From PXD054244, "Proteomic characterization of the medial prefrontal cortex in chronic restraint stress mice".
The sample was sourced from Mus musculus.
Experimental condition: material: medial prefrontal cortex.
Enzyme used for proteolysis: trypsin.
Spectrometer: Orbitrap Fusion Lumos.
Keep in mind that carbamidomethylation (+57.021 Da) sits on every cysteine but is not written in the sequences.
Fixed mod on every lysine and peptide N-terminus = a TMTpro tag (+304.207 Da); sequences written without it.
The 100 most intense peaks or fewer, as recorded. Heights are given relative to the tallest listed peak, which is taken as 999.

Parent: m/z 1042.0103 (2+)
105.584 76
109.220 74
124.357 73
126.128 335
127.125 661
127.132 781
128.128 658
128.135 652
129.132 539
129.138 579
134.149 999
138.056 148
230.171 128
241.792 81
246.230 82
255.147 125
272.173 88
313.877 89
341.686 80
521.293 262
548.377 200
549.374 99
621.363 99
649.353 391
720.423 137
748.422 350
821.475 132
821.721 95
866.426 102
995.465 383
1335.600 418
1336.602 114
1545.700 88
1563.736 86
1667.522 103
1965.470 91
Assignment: TDQVPQDEWSGYTPR [0.90]
Modifications: only the fixed ones
Share of listed intensity explained: 83%
Cleavages seen: 6 of 14
Protein: Disks large-associated protein 1 (Dlgap1, Q3TSN1)
Position in protein: 40-54
Species: Mus musculus
Observed mass: 2082.006 Da
Order taken from the database: T1-D2, P5-D7, W9-T13, P14-R15
Interpreted peaks:
  126.128 tag reporter
  127.125 tag reporter
  127.132 tag reporter
  128.128 tag reporter
  128.135 tag reporter
  129.132 tag reporter
  129.138 tag reporter
  134.149 tag reporter
  255.147 y(2)-NH3
  272.173 y(2)
  521.293 b(2)
  621.363 a(3)
  649.353 b(3)
  720.423 a(4)
  748.422 b(4)
  866.426 y(7)
  995.465 y(8)
  1335.600 y(11)
  1336.602 y(11) 13C
  1545.700 y(13)-NH3